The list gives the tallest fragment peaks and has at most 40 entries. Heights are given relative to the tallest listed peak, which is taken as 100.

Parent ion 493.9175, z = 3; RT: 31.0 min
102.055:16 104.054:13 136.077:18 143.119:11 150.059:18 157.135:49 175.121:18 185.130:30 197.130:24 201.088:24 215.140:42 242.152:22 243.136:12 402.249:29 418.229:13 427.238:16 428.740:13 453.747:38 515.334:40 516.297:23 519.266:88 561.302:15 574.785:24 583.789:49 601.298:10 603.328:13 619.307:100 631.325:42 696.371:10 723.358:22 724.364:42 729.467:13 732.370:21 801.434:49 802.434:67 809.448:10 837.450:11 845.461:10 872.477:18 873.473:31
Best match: ELAEMALEDFRR
P(correct): 0.99
Modifications: none
Theoretical neutral mass: 1478.7188 Da
Precursor mass error: +8.0 ppm
Matched intensity: 37%
Backbone bonds with an ion: 6 of 11
From protein: Carbon monoxide dehydrogenase (SAMN02745218_01605, A0A1M4ZHV6)
Observed mass: 1478.731 Da
Fragment assignments:
102.055  a1
104.054  imm(M)
175.121  y1
215.140  a2
243.136  b2
418.229  y6²⁺
453.747  y7²⁺
519.266  y8²⁺
574.785  y9-H2O²⁺
583.789  y9²⁺
619.307  y10²⁺
Probably co-isolated: LAGIDLMPR [z=2] - b2 185.130, b3 242.152, y4 516.297, y5 631.325, y7 801.434, y8 872.477

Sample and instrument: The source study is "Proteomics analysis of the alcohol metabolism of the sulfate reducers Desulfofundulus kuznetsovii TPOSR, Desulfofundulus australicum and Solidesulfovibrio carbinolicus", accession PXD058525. Digestion of the proteins employed trypsin. MS/MS on Orbitrap Exploris 480, fragmentation by HCD.